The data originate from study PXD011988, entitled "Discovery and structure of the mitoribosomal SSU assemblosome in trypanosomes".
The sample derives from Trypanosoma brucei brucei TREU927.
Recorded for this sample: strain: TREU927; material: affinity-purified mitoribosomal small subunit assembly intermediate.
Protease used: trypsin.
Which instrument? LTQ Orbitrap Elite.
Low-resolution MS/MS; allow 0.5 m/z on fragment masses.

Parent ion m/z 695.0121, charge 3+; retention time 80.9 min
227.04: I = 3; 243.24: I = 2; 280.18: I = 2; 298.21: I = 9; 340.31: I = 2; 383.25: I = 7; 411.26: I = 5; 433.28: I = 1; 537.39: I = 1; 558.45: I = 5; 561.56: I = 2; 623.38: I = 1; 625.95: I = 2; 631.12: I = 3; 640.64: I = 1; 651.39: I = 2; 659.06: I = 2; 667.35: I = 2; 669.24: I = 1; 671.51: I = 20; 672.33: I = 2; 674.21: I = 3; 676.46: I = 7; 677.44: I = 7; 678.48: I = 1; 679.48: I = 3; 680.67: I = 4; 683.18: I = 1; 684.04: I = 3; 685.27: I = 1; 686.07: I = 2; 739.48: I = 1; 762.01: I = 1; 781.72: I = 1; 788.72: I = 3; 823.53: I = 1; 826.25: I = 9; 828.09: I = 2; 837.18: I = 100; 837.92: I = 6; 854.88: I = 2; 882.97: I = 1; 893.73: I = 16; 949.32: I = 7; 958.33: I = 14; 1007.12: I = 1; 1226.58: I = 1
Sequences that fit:
1) APEIPPIDYEIFDLC[+57.0215]LR + a sodium ion in place of a proton (+21.982 Da) (site open) [very likely]
Source protein: Uncharacterized protein (Tb05.1P6.140, Q57ZS6)
Residues: 527-543
Precursor neutral mass: 2082.014 Da
Ion assignments: 837.18 -> y13 2+ | 893.73 -> y14 2+ | 958.33 -> y15 2+ | 298.21 -> b3 | 383.25 -> a4 | 676.46 -> y5 | 411.26 -> b4 | 788.72 -> y12 2+ | 631.12 -> b11 2+ | 561.56 -> y4